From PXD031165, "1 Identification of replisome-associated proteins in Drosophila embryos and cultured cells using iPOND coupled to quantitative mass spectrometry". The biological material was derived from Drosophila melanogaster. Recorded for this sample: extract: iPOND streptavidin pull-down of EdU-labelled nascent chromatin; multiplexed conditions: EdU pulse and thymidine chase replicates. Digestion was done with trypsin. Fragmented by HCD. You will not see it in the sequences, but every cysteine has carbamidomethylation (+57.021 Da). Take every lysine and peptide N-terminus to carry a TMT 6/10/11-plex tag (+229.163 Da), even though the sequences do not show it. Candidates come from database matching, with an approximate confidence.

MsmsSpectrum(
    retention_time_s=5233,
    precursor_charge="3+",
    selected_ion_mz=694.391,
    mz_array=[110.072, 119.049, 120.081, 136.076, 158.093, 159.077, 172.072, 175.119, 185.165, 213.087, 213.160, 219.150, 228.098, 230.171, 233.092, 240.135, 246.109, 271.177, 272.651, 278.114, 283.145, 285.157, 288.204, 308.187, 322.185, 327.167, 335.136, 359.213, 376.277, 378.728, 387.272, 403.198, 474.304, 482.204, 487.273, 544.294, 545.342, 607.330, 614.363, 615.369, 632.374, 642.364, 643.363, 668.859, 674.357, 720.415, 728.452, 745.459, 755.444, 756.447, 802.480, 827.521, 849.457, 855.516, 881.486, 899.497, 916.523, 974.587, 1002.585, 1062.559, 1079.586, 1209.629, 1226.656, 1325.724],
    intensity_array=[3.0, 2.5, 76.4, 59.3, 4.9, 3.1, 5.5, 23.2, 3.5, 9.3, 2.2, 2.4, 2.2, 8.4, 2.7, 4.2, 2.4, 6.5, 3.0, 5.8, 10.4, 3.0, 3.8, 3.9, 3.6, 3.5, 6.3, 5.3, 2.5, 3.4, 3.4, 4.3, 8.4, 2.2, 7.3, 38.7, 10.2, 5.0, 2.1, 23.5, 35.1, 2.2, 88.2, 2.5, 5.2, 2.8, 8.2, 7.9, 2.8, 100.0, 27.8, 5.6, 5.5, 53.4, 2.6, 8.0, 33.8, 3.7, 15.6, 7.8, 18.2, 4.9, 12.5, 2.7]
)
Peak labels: [(175.119, "y1 +R"), (288.204, "y2 +L"), (387.272, "y3 +V"), (474.304, "y4 +S"), (545.342, "y5 +A"), (632.374, "y6 +S"), (745.459, "y7 +L"), (802.480, "y8 +G"), (916.523, "y9 +N"), (1079.586, "y10 +Y"), (1226.656, "y11 +F"), (1325.724, "y12 +V"), (359.213, "b1 +E"), (487.273, "b2 +Q"), (544.294, "b3 +G"), (643.363, "b4 +V"), (756.447, "b5 +L"), (855.516, "b6 +V"), (1002.585, "b7 +F"), (158.093, "y1-NH3"), (271.177, "y2-NH3"), (614.363, "y6-H2O"), (899.497, "y9-NH3"), (1062.559, "y10-NH3"), (1209.629, "y11-NH3"), (615.369, "a4"), (728.452, "a5"), (827.521, "a6"), (974.587, "a7"), (159.077, "SA internal"), (172.072, "NG internal"), (185.165, "VL-CO internal"), (213.160, "VL internal"), (228.098, "SAS-H2O internal"), (246.109, "SAS internal"), (278.114, "YN internal"), (285.157, "QGV internal"), (335.136, "YNG internal"), (482.204, "FYNG internal"), (120.081, "imm F"), (136.076, "imm Y"), (230.171, "cleaved tag")]
Best match: EQGVLVFYNGLSASVLR
Confidence: 0.99
Other candidates: none
Monoisotopic mass: 2080.1520 Da; Matched intensity: 90%; Cleavages seen: 16 of 16; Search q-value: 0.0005; Source protein: BcDNA.GH02431 (Dic1, Q9Y166); Position in protein: 53-69; Species: Drosophila melanogaster; Neutral mass: 2080.151 Da